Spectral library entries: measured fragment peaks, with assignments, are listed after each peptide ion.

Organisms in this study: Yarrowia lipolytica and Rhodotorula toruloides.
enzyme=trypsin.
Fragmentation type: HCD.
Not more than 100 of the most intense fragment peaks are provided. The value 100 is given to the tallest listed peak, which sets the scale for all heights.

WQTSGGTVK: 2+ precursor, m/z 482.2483
<pre>
649.35   100 (y7)
760.38   64 (y8-NH3)
159.09   62 (immonium W)
170.06   61
465.22   58
777.41   26 (y8)
298.12   26 (b2-NH3)
464.73   20
548.30   18 (y6)
315.14   17 (b2)
473.73   15 (parent-NH3 2+)
204.11   14
132.08   11
499.84   10
473.24   8 (parent-H2O 2+)
147.11   8 (y1)
380.20   7 (y8-H2O 2+)
456.21   7
130.06   6
439.84   6
759.40   5 (y8-H2O)
461.27   5 (y5)
178.32   5
631.34   5 (y7-H2O)
187.09   5
742.37   5
451.22   4
649.48   4
129.10   4 (y1-H2O)
215.12   3
246.18   3 (y2)
281.90   3
416.19   3 (b3)
760.23   3
400.20   3
752.40   3
130.09   3 (y1-NH3)
450.21   3
832.40   3
399.19   3
338.11   2
472.75   2
497.20   2
414.15   2
166.10   2
181.06   2
815.38   2
287.15   2 (a2)
262.09   2
201.09   2
371.69   2
110.07   2
463.82   2
302.00   2
568.28   2
136.07   2
135.31   1
128.41   1
114.72   1
121.35   1
</pre>
Probability correct: 99%